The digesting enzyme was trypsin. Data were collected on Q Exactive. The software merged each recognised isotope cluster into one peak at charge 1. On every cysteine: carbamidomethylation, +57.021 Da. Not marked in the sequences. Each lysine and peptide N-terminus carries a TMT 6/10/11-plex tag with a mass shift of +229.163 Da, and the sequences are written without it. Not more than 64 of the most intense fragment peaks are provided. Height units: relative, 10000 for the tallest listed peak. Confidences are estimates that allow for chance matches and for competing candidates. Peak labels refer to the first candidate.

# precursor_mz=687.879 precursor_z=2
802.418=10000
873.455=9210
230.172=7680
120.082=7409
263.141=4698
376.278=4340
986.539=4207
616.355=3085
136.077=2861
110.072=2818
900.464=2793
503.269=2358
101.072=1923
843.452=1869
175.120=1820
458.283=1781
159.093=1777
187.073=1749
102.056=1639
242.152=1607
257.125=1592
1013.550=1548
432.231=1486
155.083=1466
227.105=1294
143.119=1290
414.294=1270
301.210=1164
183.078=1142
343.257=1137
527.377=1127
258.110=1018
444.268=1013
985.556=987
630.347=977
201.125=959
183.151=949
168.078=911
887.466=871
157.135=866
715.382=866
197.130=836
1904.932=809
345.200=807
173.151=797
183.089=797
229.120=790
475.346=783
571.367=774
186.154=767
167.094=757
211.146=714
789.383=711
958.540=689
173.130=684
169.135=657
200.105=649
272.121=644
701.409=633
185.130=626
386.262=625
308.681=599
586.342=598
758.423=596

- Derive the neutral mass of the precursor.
  By the relation M = (m/z − 1.00728) × 2, M is 1373.743 Da.

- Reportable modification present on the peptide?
  No reportable modification.

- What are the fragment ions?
  101.07  Imm-Q
102.06  Imm-E
120.08  Imm-F
230.17  whole tag
263.14  y2
343.26  b1
458.28  b2
586.34  b3
715.38  b4
843.45  b5
900.46  b6
985.56  a7
1013.55  b7

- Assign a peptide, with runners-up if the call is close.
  {"LDQEQGLVPF": "99%"}

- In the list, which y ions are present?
  y2.

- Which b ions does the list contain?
  b1, b2, b3, b4, b5, b6 and b7.

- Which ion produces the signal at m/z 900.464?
  It is b6 at m/z 900.464: the first 6 residues (LDQEQG), charge 1+.